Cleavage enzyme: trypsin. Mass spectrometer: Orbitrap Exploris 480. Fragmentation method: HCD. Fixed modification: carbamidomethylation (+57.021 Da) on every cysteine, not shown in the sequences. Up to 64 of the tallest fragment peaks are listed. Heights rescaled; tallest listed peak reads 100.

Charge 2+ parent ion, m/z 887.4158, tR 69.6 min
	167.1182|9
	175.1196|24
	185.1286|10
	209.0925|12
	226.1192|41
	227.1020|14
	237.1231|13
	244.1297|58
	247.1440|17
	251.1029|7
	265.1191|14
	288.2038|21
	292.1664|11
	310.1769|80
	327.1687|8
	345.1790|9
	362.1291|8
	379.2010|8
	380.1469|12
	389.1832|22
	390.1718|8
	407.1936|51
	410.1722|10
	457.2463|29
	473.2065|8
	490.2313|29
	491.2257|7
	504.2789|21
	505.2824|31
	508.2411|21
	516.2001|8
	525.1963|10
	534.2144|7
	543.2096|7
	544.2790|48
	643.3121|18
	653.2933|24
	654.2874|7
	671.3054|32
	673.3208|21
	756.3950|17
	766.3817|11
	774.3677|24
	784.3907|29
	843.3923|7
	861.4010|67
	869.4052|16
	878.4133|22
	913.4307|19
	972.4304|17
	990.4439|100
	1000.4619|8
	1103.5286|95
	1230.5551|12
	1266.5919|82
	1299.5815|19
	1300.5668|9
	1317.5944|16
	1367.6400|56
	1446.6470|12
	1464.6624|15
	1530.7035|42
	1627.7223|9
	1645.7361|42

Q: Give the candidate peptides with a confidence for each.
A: KDYTYIESTESFYK [99%]

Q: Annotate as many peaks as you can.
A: y8 at 990.4439, y9 at 1103.5286, y10 at 1266.5919, y2 at 310.1769, y7 at 861.4010, b2 at 244.1297, y11 at 1367.6400, b3 at 407.1936, y4 at 544.2790, y12 at 1530.7035, y13 at 1645.7361, b2-18 at 226.1192, b5 at 671.3054, b6 at 784.3907, y3 at 457.2463, b4-18 at 490.2313, b5-18 at 653.2933, y6 at 774.3677, b3-18 at 389.1832, precursor-18(2+) at 878.4133, b4 at 508.2411, y5 at 673.3208, b7 at 913.4307, b11-18 at 1299.5815, a5 at 643.3121, a6 at 756.3950, y8-18 at 972.4304, b11 at 1317.5944, b12 at 1464.6624, b2-17 at 227.1020, internal YT at 265.1191, internal YT-28 at 237.1231, b10 at 1230.5551, b12-18 at 1446.6470, internal DYT at 380.1469, y2-18 at 292.1664, b6-18 at 766.3817, b13 at 1627.7223, b11-17 at 1300.5668, b8 at 1000.4619, a3 at 379.2010, y7-18 at 843.3923, internal DYTY at 543.2096

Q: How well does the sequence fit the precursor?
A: A theoretical m/z of 887.4145 puts the error at +1.4 ppm.